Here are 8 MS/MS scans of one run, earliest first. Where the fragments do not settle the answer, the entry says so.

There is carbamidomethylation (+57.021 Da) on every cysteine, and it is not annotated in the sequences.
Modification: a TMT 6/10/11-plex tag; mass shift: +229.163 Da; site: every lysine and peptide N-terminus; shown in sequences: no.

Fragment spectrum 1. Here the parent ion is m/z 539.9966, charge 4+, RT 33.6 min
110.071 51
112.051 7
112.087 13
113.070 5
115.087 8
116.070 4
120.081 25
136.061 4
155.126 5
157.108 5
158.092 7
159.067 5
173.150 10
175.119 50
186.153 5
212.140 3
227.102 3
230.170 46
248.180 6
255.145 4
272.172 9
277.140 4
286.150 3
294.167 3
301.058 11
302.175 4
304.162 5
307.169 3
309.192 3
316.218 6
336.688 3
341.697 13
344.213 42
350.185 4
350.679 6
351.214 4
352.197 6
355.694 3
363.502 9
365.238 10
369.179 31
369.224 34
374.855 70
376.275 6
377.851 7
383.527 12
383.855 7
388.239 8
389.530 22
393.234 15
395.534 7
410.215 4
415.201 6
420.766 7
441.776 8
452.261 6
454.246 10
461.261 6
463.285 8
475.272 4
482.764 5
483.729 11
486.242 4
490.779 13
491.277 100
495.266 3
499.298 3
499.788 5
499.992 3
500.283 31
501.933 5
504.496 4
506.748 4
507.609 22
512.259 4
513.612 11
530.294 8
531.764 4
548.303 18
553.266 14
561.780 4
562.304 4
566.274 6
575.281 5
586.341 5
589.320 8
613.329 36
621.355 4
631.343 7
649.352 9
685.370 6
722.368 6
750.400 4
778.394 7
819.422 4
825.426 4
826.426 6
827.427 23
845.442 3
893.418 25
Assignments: y1 = 175.12, y2 = 304.16, b1 = 344.21, b2 = 491.28, b3 = 548.30, b4 = 649.35, b5 = 778.39, b6 = 893.42, y1-H2O = 157.11, y1-NH3 = 158.09, y2-H2O = 286.15, b3-H2O = 530.29, b4-H2O = 631.34, a1 = 316.22, a2 = 463.29, a4 = 621.36, a5 = 750.40, immonium H = 110.07, immonium R-NH3 = 112.09, immonium F = 120.08, intact tag = 230.17
Interpretation: NFGTEN(deam)HRENT(ph)SRER [0.45]; else NFGTENHRENTS(ph)RER at M+1 [0.20]; else NFGTENHRENT(ph)SRER at M+1 [0.10]

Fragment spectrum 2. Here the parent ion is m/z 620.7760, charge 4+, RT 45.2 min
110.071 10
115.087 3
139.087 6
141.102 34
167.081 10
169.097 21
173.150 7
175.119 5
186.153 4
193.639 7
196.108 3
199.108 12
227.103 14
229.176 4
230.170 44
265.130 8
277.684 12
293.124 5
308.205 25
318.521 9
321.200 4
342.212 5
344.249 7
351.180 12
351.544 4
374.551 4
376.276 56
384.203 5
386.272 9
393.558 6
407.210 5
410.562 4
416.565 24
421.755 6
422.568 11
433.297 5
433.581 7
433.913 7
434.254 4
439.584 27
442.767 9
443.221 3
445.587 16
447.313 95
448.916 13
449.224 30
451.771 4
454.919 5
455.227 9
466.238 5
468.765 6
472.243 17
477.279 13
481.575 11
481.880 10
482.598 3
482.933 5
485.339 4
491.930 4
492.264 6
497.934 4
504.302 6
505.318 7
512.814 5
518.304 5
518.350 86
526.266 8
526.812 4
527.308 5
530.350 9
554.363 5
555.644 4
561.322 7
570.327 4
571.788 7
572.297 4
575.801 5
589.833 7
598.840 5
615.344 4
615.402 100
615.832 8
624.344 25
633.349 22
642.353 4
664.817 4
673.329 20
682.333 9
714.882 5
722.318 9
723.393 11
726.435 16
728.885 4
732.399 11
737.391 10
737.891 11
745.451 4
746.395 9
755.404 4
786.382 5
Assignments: y1 = 376.28, y2 = 447.31, y3 = 518.35, y4 = 615.40, y4 2+ = 308.21, b1 = 386.27, b1 2+ = 193.64, b2 = 485.34, y5-H2O = 726.44, b3-H3PO4 = 554.36, b3-H3PO4 2+ = 277.68, b4-H3PO4 2+ = 321.20, b6-H3PO4 2+ = 442.77, b7-H3PO4 2+ = 526.27, b8-H3PO4 2+ = 575.80, a3 = 624.34, intact tag = 230.17
Interpretation: RVS(ph)SSRS(ph)VS(ph)GS(ph)PEPAAK [0.75]; else RVS(ph)SS(ph)RSVS(ph)GS(ph)PEPAAK [0.10]; else RVSS(ph)SRS(ph)VS(ph)GS(ph)PEPAAK [0.05]
Too few site-determining ions to place the modification firmly.

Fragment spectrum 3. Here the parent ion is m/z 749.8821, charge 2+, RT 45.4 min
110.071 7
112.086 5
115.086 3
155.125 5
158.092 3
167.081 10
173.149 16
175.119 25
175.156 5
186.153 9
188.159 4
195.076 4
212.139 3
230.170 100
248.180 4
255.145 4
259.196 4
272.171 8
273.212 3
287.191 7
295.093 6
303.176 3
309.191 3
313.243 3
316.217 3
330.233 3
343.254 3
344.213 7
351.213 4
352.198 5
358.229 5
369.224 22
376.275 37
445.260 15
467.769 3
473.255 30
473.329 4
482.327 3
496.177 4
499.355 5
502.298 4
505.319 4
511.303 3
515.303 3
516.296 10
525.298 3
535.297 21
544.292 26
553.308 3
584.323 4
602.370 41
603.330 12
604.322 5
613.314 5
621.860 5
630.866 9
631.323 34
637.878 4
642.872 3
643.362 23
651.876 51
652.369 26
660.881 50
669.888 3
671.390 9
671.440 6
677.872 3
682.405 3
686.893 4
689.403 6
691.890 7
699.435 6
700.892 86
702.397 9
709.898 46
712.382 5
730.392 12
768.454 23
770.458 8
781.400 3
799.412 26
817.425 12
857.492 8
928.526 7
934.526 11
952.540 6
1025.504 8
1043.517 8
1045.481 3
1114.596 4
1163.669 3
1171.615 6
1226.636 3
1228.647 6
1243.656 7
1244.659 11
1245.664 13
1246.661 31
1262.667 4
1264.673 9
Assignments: y1 = 376.28, y2 = 505.32, y3 = 602.37, b1 = 287.19, b2 = 344.21, b3 = 473.26, b4 = 544.29, b5 = 631.32, b6 = 730.39, y4-H3PO4 = 671.39, y5-H3PO4 = 770.46, y6-H3PO4 = 857.49, y7-H3PO4 = 928.53, y9-H3PO4 = 1114.60, b5-H2O = 613.31, b6-H2O = 712.38, b7-H3PO4 = 799.41, b9-H3PO4 = 1025.50, a1 = 259.20, a2 = 316.22, a3 = 445.26, a4 = 516.30, a5 = 603.33, a6 = 702.40, precursor-H3PO4 2+ = 700.89, intact tag = 230.17
Interpretation: GGEASVS(ph)PEK [0.99]

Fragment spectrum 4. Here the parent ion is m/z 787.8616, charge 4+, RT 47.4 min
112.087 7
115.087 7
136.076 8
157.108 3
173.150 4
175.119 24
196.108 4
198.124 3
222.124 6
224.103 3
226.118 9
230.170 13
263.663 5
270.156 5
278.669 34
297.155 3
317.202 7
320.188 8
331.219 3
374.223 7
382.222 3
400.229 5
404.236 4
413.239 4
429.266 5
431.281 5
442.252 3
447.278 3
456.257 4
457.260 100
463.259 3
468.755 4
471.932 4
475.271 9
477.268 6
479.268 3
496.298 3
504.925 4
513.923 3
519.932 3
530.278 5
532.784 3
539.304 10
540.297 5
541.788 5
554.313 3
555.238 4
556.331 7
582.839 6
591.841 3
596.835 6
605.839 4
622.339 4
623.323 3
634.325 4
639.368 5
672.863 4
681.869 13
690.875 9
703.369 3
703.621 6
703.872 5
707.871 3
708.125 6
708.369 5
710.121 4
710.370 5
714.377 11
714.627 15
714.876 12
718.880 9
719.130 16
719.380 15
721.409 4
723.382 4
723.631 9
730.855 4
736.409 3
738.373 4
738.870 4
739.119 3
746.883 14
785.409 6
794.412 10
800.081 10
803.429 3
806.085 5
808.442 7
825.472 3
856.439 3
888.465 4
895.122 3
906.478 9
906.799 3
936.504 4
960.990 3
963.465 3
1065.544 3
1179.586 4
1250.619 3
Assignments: y1 = 175.12, y2 = 331.22, y4 = 556.33, y4 2+ = 278.67, b1 = 317.20, b2 = 374.22, b3 = 555.24, y1-H2O = 157.11, y3-NH3 = 442.25, y4-NH3 = 539.30, y4-NH3 2+ = 270.16, y5-H3PO4 = 639.37, y5-H3PO4 2+ = 320.19, y7-H3PO4 = 825.47, y7-H3PO4 2+ = 413.24, y8-H3PO4 2+ = 477.27, y9-H3PO4 2+ = 541.79, y11-H3PO4 2+ = 634.33, y13-H3PO4 2+ = 746.88, b3-H3PO4 = 457.26, b4-H3PO4 = 554.31, b6-H3PO4 2+ = 404.24, b9-H3PO4 2+ = 540.30, b10-H3PO4 2+ = 596.84, b12-H3PO4 2+ = 730.86, internal-PQA = 297.16, internal-PRQ = 382.22, internal-PPRQGS = 623.32, immonium R-NH3 = 112.09, intact tag = 230.17
Interpretation: SGT(ph)PPRQGSITS(ph)PQANEQSVT(ph)PQRR [0.85]; else SGT(ph)PPRQGSIT(ph)SPQANEQSVT(ph)PQRR [0.05]
Too few site-determining ions to place the modification firmly.

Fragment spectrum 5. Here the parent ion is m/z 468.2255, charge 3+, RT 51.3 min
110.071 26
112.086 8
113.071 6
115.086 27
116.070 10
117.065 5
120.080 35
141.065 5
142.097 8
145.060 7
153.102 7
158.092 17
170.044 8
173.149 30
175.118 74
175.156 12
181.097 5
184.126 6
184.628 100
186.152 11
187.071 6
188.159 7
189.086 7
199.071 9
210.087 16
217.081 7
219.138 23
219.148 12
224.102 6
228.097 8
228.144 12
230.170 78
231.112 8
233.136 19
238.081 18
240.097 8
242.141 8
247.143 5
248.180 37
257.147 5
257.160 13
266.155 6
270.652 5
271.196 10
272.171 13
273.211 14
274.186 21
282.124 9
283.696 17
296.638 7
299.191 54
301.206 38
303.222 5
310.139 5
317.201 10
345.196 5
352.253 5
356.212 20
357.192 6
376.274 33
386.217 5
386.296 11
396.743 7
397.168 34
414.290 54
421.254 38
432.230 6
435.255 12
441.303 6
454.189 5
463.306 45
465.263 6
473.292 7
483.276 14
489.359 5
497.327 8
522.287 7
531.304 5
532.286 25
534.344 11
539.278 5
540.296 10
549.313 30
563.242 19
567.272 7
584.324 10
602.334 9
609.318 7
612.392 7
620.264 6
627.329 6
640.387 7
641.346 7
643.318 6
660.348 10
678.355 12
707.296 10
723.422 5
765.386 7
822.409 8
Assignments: y1 = 175.12, y2 = 274.19, y3 = 421.25, y4 = 549.31, y5 = 678.36, y6 = 765.39, y7 = 822.41, b1 = 397.17, y1-NH3 = 158.09, y2-NH3 = 257.16, y4-H2O = 531.30, y4-NH3 = 532.29, y5-H2O = 660.35, b3-H3PO4 = 483.28, b3-H2O = 563.24, b4-H3PO4 = 540.30, b4-H2O = 620.26, b5-H3PO4 = 627.33, b5-H2O = 707.30, immonium R-NH3 = 112.09, immonium F = 120.08, intact tag = 230.17
Interpretation: S(ph)PSGSEQFVR [0.99]

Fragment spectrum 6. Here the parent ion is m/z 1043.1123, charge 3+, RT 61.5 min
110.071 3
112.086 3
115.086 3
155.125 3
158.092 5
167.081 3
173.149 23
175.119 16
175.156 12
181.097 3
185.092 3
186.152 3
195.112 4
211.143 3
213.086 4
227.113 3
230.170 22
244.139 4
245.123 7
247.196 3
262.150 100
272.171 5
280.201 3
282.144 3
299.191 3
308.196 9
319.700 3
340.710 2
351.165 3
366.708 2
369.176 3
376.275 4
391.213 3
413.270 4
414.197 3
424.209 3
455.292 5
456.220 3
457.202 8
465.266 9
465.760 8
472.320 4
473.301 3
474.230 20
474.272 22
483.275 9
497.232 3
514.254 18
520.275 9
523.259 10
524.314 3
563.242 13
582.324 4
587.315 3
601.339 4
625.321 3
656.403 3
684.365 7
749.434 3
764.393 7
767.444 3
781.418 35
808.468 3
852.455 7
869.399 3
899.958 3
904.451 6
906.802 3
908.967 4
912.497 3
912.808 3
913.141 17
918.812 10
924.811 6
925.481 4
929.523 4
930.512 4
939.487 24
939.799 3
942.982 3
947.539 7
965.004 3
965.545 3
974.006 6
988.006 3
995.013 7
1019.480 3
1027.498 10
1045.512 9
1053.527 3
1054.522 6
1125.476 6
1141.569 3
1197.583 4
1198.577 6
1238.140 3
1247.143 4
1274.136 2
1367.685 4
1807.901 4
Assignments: y1 = 175.12, y2 = 262.15, y4 = 474.23, y5 = 587.32, y6 = 684.37, y7 = 781.42, y7 2+ = 391.21, y8 = 852.46, y9 = 939.49, y10 = 1053.53, y12 = 1197.58, y14 = 1367.69, y1-NH3 = 158.09, y2-H2O = 244.14, y2-NH3 = 245.12, y4-H2O = 456.22, y4-NH3 = 457.20, y7-NH3 = 764.39, b2-H3PO4 = 455.29, a1 = 369.18, internal-PPS = 282.14, internal-PPI = 308.20, internal-PPIPD = 520.28, immonium R-NH3 = 112.09, intact tag = 230.17, y12 M+1 = 1198.58
Interpretation: S(ph)RSRS(ph)PT(ph)PPSS(ph)AGLGSNSAPPIPDSR [0.10]; else S(ph)RSRS(ph)PT(ph)PPS(ph)SAGLGSNSAPPIPDSR [0.10]; else SRS(ph)RS(ph)PT(ph)PPSS(ph)AGLGSNSAPPIPDSR [0.05]; else S(ph)RS(ph)RS(ph)PTPPSS(ph)AGLGSNSAPPIPDSR [0.05]
Too few site-determining ions to place the modification firmly.

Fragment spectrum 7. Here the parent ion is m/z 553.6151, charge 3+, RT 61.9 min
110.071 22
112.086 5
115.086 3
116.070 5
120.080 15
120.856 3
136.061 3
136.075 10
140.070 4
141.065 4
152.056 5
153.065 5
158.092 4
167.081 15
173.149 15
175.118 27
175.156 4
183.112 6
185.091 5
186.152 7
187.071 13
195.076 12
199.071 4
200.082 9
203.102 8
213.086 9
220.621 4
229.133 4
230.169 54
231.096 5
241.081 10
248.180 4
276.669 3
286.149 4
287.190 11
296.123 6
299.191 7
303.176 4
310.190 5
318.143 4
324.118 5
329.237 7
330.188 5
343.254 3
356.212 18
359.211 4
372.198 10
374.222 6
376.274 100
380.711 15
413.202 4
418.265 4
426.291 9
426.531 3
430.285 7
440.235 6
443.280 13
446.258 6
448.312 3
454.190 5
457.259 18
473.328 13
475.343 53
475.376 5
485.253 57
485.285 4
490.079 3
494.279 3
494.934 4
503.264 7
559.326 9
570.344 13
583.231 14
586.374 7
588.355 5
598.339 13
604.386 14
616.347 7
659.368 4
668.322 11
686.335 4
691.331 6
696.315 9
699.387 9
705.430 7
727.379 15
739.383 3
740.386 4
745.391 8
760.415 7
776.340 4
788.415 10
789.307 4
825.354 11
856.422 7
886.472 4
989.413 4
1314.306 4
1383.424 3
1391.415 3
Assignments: y1 = 376.27, y2 = 475.34, y3 = 604.39, y4 = 705.43, b1 = 287.19, b2 = 454.19, b3 = 583.23, b4 = 696.32, b5 = 825.35, y3-H2O = 586.37, b2-H3PO4 = 356.21, b3-H3PO4 = 485.25, b4-H3PO4 = 598.34, b5-H3PO4 = 727.38, b6-H3PO4 = 856.42, a4 = 668.32, intact tag = 230.17
Interpretation: GS(ph)ELEETEVK [0.99]

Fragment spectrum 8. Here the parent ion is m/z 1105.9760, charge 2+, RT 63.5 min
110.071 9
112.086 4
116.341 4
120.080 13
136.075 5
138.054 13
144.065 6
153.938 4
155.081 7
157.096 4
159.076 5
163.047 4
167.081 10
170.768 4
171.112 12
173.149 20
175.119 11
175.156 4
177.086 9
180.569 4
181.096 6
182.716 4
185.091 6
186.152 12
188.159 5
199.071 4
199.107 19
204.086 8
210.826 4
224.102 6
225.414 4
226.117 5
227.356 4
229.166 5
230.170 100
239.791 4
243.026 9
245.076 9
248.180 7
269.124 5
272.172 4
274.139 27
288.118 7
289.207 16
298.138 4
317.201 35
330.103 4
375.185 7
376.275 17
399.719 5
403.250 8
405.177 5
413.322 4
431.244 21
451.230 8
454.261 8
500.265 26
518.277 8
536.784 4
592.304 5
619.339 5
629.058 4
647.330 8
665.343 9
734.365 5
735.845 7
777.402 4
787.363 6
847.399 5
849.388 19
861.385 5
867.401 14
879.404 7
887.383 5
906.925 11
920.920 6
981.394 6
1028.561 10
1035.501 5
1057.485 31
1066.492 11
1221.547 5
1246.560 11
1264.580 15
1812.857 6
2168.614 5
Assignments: y2 = 177.09, y3 = 274.14, y4 = 375.19, b1 = 317.20, b2 = 431.24, b3 = 518.28, b4 = 665.34, b6 = 867.40, y2-H2O = 159.08, y12-H3PO4 = 1246.56, b3-H2O = 500.27, b4-H2O = 647.33, b5-H2O = 734.37, b6-H2O = 849.39, a1 = 289.21, a2 = 403.25, immonium R-NH3 = 112.09, immonium F = 120.08, intact tag = 230.17
Interpretation: SNSFSDEREFSGPS(ph)TPTG [0.40]; else SNSFSDEREFS(ph)GPSTPTG [0.35]; else SNSFSDEREFSGPST(ph)PTG [0.10]
Too few site-determining ions to place the modification firmly.

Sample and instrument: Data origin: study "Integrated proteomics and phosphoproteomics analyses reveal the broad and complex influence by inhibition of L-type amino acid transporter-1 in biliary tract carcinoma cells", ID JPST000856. Taxonomy: Homo sapiens. Conditions of this sample: strain: HuCCT1; material: biliary tract cancer cells; extract: IMAC phosphopeptide enrichment. Protein cleavage by trypsin. The experiment used Q Exactive as its mass spectrometer.